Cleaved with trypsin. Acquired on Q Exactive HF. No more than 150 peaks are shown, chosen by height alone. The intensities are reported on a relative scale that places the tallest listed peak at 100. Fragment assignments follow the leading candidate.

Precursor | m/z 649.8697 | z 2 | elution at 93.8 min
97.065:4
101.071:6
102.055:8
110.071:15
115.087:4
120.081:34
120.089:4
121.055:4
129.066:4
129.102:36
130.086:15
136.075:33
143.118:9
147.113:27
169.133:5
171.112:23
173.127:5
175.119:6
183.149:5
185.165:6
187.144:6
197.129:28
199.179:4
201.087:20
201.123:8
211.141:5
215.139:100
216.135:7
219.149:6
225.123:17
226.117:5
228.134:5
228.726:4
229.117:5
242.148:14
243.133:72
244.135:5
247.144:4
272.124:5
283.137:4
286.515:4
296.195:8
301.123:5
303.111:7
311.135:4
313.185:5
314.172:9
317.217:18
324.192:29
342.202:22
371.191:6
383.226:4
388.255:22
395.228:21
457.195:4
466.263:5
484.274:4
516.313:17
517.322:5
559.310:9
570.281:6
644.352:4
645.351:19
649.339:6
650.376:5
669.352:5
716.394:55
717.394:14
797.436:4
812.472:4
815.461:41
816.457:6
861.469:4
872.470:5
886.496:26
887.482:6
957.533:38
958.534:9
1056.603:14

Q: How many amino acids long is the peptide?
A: Number of residues: 13.

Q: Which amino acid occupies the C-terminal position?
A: Lysine, written K.

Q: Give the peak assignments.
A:
mz,ion
147.113,y1 +K
317.217,y3 +GL
388.255,y4 +A
516.313,y5 +Q
645.351,y6 +E
716.394,y7 +A
815.461,y8 +V
886.496,y9 +A
957.533,y10 +A
1056.603,y11 +V
243.133,b2 +EL
342.202,b3 +V
484.274,b5 +AA
129.102,y1-H2O
130.086,y1-NH3
225.123,b2-H2O
324.192,b3-H2O
395.228,b4-H2O
466.263,b5-H2O
102.055,a1
215.139,a2
129.066,internal-AG
143.118,internal-VA-CO
171.112,internal-VA
201.087,internal-AE
242.148,internal-VAA
313.185,internal-AAVA
371.191,internal-AVAE
101.071,imm. Q
244.135,b2 M+1
717.394,y7 M+1
816.457,y8 M+1
958.534,y10 M+1

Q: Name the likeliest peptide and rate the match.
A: ELVAAVAEQAGLK
Match confidence: 99%

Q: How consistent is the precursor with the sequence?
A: Compared with the calculated m/z (649.8694), the error amounts to +0.5 ppm.